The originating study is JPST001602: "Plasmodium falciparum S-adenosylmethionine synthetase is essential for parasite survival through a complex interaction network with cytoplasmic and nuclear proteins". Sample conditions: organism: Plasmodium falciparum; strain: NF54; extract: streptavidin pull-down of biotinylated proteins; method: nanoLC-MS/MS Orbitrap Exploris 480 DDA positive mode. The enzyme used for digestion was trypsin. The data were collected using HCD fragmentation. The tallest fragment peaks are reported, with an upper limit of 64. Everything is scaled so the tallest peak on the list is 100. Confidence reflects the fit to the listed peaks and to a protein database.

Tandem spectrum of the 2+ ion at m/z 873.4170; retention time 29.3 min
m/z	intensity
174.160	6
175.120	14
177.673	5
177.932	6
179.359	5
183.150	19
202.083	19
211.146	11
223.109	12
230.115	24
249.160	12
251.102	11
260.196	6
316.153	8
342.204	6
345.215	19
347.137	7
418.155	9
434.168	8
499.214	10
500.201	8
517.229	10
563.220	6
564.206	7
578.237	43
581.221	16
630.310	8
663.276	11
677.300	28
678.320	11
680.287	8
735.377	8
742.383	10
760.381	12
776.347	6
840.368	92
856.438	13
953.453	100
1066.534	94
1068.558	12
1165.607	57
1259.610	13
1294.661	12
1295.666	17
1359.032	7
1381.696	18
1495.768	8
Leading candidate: YSNSEVIIYVGC[+57.0215]GER
Conf.: firm, 99%
Matched intensity: 69% | Backbone bonds with an ion: 10 of 14 | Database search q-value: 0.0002 | Observed mass: 1744.819 Da | Residues whose order the peaks leave open: Y1-S2, G11-E14
Fragment ions: 175.120 y1 | 202.083 SN internal | 223.109 a2 | 251.102 b2 | 316.153 SEV internal | 342.204 EVI internal | 347.137 b3-H2O | 418.155 SNSE internal | 434.168 b4-H2O | 563.220 b5-H2O | 578.237 y5 | 581.221 b5 | 677.300 y6 | 680.287 b6 | 776.347 b7-NH3 | 840.368 y7 | 953.453 y8 | 1066.534 y9 | 1165.607 y10 | 1294.661 y11 | 1295.666 y11 iso1 | 1381.696 y12